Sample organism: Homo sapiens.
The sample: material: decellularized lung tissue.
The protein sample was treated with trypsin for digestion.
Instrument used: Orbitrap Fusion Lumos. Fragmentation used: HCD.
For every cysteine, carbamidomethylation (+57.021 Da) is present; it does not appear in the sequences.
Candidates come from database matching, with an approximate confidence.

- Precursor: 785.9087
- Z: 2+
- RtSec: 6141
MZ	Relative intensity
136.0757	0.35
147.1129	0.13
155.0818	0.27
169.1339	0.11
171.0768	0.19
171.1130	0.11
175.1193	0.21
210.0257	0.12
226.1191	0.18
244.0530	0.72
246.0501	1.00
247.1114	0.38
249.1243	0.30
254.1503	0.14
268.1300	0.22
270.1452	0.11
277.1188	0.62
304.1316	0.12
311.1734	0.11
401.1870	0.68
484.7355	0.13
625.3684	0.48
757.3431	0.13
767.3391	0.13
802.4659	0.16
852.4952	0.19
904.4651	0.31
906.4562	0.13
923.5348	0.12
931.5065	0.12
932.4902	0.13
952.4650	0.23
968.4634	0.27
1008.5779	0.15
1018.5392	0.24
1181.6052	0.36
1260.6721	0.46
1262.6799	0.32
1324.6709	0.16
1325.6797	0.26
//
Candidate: FEIYSEN[+0.9840]ILNSLK
How sure: 0.55
Close rivals: FEIYSENILN[+0.9840]SLK 0.40
Protein match: Collagen alpha-6(VI) chain (COL6A6, A6NMZ7) | Protein positions: 1254-1266 | Measured neutral mass: 1569.803 Da
Fragment annotation, taking the likeliest candidate: 147.1129 [y1+]; 802.4659 [y7+]; 931.5065 [y8+]; 1018.5392 [y9+]; 1181.6052 [y10+]; 277.1188 [b2+]; 249.1243 [a2+]; 136.0757 [immonium Y]